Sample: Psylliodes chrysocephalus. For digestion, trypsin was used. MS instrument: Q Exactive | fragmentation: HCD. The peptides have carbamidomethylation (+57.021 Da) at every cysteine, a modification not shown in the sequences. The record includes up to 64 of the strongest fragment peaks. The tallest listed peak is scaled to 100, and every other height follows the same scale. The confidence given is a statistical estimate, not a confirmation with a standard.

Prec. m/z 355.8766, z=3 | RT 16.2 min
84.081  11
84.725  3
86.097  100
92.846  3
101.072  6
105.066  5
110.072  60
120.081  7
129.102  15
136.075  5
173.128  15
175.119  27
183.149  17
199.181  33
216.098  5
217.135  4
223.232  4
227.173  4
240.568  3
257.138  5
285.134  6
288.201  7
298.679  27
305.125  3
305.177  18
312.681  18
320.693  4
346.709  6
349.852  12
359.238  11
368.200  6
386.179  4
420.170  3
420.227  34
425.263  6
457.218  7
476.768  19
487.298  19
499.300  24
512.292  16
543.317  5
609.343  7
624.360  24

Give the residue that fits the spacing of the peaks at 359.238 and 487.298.
The interval measures 128.060 and matches glutamine (Q), residue mass 128.059.

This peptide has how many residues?
The peptide is 9 residues long.

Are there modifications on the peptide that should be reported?
None to report.

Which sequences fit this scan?
LLSQHQAIR, 0.99

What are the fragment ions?
immonium L/I: 86.097
immonium Q: 101.072
immonium H: 110.072
y1: 175.119
a2: 199.181
int SQ: 216.098
b2: 227.173
y2: 288.201
y5^2: 312.681
y3: 359.238
y6-NH3^2: 368.200
y7^2: 420.227
y8^2: 476.768
y4: 487.298
y5: 624.360
Probable second peptide in the scan: HFTAPSHIR (3+), giving b2 285.134, b3 386.179, y3 425.263, b4 457.218, y4 512.292, y5 609.343